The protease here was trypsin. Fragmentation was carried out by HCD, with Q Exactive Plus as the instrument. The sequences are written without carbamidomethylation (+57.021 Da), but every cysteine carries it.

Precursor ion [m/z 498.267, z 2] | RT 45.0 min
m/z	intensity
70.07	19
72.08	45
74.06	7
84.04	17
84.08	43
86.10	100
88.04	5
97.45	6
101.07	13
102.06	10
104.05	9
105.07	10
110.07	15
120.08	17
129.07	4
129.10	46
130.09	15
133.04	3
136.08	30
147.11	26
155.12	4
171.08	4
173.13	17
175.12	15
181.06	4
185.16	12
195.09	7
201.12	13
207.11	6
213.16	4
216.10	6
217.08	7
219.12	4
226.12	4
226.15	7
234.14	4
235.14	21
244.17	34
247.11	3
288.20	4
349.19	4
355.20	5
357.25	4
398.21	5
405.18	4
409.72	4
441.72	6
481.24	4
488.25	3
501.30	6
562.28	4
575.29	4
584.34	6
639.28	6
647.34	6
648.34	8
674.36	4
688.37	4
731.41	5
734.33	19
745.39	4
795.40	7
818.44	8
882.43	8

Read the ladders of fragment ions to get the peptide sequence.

The neutral mass of the precursor (m/z 498.267, 2+) is 994.519 Da.

The y series goes from the C-terminus, and its starting value is water plus a proton (19.018):
y1 147.11: +128.09 = K
y2 244.17: +97.06 = P
y4 501.30: +257.13 = a gap consistent with A + W, or E + K, or R + T
y5 648.34: +147.04 = M(+15.99)
y6 795.40: +147.06 = F
y7 882.43: +87.03 = S
The gap from the last y ion to the whole peptide (MH+) is 113.10, which corresponds to L/I

Putting the steps together: LSFM[Oxidation]<gap 257.13>PK. This is not a full sequence. Read L as L or I.

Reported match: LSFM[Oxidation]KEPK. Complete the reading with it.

- KE: calculated 257.138, observed 257.13
Peptide mass: 994.516 Da (calculated).

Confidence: high, 99%
Peak assignments:
  70.07 imm(P)
  84.04 imm(E-H2O)
  84.08 imm(K-NH3)
  86.10 imm(L/I)
  102.06 imm(E)
  104.05 imm(M)
  120.08 imm(F)
  129.10 y1-H2O
  130.09 y1-NH3
  147.11 y1
  173.13 a2
  201.12 b2
  226.15 y2-H2O
  244.17 y2
  355.20 y3-H2O
  398.21 y6^2
  405.18 M[Oxidation]KE internal
  409.72 y7-CH4SO^2
  441.72 y7^2
  501.30 y4
  584.34 y5-CH4SO
  648.34 y5
  688.37 b6-CH4SO
  731.41 y6-CH4SO
  795.40 y6
  818.44 y7-CH4SO
  882.43 y7